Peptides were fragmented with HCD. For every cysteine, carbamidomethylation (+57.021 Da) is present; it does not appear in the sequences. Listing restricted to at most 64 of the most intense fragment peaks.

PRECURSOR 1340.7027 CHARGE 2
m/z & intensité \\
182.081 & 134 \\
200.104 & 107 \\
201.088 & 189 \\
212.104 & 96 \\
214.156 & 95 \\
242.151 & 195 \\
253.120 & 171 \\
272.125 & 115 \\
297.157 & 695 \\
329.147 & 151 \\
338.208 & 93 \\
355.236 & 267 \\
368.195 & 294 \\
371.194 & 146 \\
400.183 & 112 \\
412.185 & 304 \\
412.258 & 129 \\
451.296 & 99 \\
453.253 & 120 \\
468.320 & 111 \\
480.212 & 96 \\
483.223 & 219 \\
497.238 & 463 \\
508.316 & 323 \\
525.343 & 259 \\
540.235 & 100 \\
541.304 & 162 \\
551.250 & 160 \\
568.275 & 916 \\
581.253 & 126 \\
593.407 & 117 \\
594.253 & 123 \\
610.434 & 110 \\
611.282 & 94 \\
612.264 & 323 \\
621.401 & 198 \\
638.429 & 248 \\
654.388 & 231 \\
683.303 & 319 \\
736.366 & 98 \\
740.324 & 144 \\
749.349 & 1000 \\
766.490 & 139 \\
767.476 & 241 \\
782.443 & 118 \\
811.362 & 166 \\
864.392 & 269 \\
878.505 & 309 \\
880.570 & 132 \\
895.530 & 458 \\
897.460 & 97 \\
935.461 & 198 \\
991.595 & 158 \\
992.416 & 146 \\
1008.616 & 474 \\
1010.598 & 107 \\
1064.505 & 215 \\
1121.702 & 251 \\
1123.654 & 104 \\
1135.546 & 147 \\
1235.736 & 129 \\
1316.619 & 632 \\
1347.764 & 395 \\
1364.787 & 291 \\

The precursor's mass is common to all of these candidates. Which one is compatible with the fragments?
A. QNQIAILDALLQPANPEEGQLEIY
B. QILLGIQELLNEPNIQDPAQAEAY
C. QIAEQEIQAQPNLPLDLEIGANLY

Select B (QILLGIQELLNEPNIQDPAQAEAY).

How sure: 0.99
Marked peaks: 182.081 y1 | 200.104 int(AQ) | 201.088 int(AE) | 212.104 int(PN) | 214.156 a2 | 242.151 b2 | 253.120 y2 | 272.125 int(AEA) | 297.157 int(PAQ) | 329.147 int(QAE) | 338.208 b3-NH3 | 355.236 b3 | 368.195 int(PAQA) | 371.194 int(IQE) | 400.183 int(AQAE) | 412.185 int(QDPA) | 412.258 int(LGIQ) | 451.296 b4-NH3 | 468.320 b4 | 497.238 int(PAQAE) | 508.316 b5-NH3 | 525.343 b5 | 568.275 int(PNIQD) | 581.253 y5 | 610.434 a6 | 621.401 b6-NH3 | 638.429 b6 | 749.349 y7 | 766.490 b7 | 878.505 b8-NH3 | 895.530 b8 | 991.595 b9-NH3 | 1008.616 b9 | 1121.702 b10 | 1235.736 b11 | 1316.619 y12 | 1347.764 b12-NH3 | 1364.787 b12